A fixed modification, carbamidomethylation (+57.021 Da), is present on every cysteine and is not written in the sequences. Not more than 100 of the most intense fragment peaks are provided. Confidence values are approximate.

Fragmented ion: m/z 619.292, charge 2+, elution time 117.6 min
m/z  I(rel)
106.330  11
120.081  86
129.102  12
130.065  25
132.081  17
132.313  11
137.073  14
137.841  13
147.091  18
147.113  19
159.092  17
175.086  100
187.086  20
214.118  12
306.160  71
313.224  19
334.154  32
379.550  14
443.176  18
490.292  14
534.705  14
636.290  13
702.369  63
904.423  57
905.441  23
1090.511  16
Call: FWSDPDTEIK
Reliability: very strong
Molecular formula: C57H80N12O19
Monoisotopic mass: 1236.5663 Da
Intensity explained: 56%
Precursor neutral mass: 1236.569 Da
Residues the ladder does not order: S3-D4, P5-D6, T7-I9
Ions assigned: 120.081 [F immonium], 306.160 [a2], 702.369 [y6], 904.423 [y8], 334.154 [b2], 147.113 [y1], 443.176 [int PDTE], 159.092 [W immonium], 1090.511 [y9], 490.292 [y4], 129.102 [y1-H2O]

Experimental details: The sample under study is from Physcomitrium patens. The study asks how loss of the plastid/mitochondrial glutathione reductase GR1 affects the moss proteome and redox balance. Wild-type background (redox sensor line) and gr1 knockout protonema were metabolically labelled with 15N and mixed, under low light or after 1 h of high light, with one label swap per light condition. Sample conditions: material: protonema; treatment: low light; mixed genotypes: wild type background (plastid roGFP2 sensor line) and gr1 knockout. Digestion of the proteins employed trypsin. Instrument: Q Exactive, HCD.